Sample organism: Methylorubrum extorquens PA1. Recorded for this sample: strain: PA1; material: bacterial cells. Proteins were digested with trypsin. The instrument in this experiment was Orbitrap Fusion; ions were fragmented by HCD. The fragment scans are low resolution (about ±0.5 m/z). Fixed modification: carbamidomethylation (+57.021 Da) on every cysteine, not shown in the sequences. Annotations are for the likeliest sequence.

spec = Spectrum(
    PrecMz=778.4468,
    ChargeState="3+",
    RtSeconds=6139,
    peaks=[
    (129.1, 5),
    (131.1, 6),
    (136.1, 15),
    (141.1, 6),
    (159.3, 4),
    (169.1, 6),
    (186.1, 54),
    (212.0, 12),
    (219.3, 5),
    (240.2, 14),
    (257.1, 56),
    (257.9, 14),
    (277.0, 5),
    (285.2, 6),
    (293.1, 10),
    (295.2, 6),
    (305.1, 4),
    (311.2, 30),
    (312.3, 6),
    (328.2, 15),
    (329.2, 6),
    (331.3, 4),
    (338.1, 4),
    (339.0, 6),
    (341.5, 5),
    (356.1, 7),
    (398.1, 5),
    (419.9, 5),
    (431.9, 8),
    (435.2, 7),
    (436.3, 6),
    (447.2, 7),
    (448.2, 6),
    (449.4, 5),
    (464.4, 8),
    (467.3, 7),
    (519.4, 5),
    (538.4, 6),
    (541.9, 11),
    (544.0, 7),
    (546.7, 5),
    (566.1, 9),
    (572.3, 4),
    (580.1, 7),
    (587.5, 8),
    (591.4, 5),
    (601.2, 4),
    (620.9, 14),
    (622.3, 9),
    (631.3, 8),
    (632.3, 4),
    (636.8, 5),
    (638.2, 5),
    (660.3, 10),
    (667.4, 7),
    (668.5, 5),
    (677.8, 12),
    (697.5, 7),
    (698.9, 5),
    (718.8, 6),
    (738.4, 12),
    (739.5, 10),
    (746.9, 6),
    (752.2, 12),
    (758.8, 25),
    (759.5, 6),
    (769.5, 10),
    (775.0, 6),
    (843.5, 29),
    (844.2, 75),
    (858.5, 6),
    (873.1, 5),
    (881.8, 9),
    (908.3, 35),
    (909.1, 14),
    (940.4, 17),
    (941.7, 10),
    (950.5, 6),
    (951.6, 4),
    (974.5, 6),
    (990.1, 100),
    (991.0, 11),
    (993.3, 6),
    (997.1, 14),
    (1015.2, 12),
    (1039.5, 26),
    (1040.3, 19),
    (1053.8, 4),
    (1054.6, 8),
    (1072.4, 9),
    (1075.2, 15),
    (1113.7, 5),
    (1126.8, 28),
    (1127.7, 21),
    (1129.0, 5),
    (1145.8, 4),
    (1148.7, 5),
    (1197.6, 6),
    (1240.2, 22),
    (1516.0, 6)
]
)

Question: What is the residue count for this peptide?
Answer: Number of residues: 22.

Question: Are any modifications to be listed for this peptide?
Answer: Nope.

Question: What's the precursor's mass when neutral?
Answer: The expression (m/z − 1.00728) × 3 evaluates to 2332.319 Da.

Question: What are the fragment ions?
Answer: 136.1 [imm(Y)], 169.1 [b2-NH3+], 186.1 [b2+], 240.2 [b3-NH3+], 257.1 [b3+], 328.2 [a4+], 331.3 [y3+], 338.1 [b4-H2O+], 356.1 [b4+], 519.4 [b5+], 631.3 [b6-NH3+], 660.3 [y18+++], 697.5 [y6+], 758.8 [y14++], 843.5 [y16++], 881.8 [y8+], 908.3 [y17++], 1039.5 [y19++], 1126.8 [y11+], 1127.7 [y11+ 13C], 1516.0 [y14+]

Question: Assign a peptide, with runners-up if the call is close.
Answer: {"ANAVYEGIYLLGTSIARPLIAK": 0.99}

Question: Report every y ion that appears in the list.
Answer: y3, y6, y8, y11, y14, y16, y17, y18 and y19.

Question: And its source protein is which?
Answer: Argininosuccinate synthase (argG, A0A1S1P3R3), residues 88 to 109.

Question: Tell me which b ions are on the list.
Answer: b2, b3, b4 and b5.